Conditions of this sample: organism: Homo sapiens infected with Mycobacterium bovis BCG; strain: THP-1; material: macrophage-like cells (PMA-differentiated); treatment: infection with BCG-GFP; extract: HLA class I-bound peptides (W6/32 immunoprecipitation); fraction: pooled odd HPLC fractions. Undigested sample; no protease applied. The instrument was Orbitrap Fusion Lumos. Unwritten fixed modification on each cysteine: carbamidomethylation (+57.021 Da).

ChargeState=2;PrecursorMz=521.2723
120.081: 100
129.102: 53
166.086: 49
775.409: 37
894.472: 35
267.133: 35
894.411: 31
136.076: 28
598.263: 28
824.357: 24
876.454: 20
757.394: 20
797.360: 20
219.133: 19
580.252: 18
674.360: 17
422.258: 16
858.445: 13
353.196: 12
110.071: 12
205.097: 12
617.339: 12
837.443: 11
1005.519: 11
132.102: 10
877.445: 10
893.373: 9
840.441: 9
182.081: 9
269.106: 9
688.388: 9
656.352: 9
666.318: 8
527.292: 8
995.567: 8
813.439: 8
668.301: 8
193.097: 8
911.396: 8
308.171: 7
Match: FGNNKLTTF
Confidence: 0.99
PTMs: none; Chemical formula: C48H72N12O14; Error: +0.9 ppm; Intensity explained: 49%; Bond coverage: 5 of 8; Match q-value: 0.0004; Order not shown by the fragments: N3-L6
Matched peaks:
y1 166.086
y2 267.133
y7 837.443
y8 894.472
b2 205.097
b6 674.360
b7 775.409
b8 876.454
y6-H2O²⁺ 353.196
y8-NH3 877.445
b6-H2O 656.352
b7-H2O 757.394
b8-H2O 858.445
imm(F) 120.081